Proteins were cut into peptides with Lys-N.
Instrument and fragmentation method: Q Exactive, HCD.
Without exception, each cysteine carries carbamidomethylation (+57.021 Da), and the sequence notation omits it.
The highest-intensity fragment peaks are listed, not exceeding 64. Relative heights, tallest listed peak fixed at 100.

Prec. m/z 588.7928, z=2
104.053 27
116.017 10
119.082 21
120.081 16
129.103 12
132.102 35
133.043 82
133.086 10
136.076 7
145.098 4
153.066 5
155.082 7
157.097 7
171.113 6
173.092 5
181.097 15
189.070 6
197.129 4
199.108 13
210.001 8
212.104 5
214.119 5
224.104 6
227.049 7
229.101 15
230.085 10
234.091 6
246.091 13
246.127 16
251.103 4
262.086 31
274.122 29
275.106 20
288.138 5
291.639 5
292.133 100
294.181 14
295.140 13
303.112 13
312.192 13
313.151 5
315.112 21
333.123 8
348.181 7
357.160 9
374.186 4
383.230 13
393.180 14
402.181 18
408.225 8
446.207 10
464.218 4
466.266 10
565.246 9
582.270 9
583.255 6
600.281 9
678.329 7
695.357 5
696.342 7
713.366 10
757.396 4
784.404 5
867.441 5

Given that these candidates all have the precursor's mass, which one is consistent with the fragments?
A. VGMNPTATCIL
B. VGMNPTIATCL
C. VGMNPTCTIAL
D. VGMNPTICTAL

Pick B, VGMNPTIATCL.

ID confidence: very strong
Ion assignments: 292.13 [y2]; 133.04 [imm C(cam)]; 132.10 [y1]; 274.12 [y2-H2O]; 104.05 [imm M]; 315.11 [int ATC-H2O]; 402.18 [b4]; 294.18 [int PTI-H2O]; 393.18 [y3]; 295.14 [int NPT-H2O]; 312.19 [int PTI]; 383.23 [int PTIA]; 303.11 [int GMN]; 129.10 [a2]; 713.37 [b7]; 446.21 [y4-H2O]; 600.28 [b6]; 582.27 [b6-H2O]; 333.12 [int ATC]; 696.34 [b7-NH3]; 157.10 [b2]; 583.26 [b6-NH3]; 288.14 [b3]; 784.40 [b8]; 695.36 [b7-H2O]; 313.15 [int NPT]; 867.44 [b9-H2O]; 464.22 [y4]; 757.40 [y7-H2O]; 374.19 [a4]